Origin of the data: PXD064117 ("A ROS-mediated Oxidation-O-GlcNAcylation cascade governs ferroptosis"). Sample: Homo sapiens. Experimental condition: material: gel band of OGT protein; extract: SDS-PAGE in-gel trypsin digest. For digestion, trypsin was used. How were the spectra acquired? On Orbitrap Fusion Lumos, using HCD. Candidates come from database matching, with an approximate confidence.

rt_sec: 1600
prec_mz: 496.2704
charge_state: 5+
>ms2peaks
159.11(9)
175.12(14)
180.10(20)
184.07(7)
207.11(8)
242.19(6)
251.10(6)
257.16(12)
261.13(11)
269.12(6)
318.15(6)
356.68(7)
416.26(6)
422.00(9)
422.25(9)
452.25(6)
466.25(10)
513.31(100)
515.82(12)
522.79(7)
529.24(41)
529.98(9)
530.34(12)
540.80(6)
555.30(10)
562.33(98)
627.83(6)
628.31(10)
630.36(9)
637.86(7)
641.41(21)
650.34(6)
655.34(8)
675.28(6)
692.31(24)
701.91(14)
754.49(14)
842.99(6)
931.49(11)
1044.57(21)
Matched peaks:
mz,ion
175.12,y1 +R
416.26,y3 +IQ
513.31,y4 +P
257.16,y4^2
641.41,y5 +K
754.49,y6 +L
515.82,y8^2 +LY
637.86,y10^2 +ED
701.91,y11^2 +K
529.98,y13^3 +GK
842.99,y14^2 +P
562.33,y14^3
261.13,b2 +IM(+15.99)
318.15,b3 +G
529.24,b5 +PN
692.31,b6 +Y
628.31,b6-CH4SO
675.28,b6-NH3
242.19,internal LK
269.12,internal GPN
655.34,internal PGKKED
Proposed peptide: IM(+15.99)GPNYTPGKKEDLYLKPIQR
Probability correct: 0.99
Explained intensity: 71%; Bonds covered: 14 of 20; Neutral mass: 2476.316 Da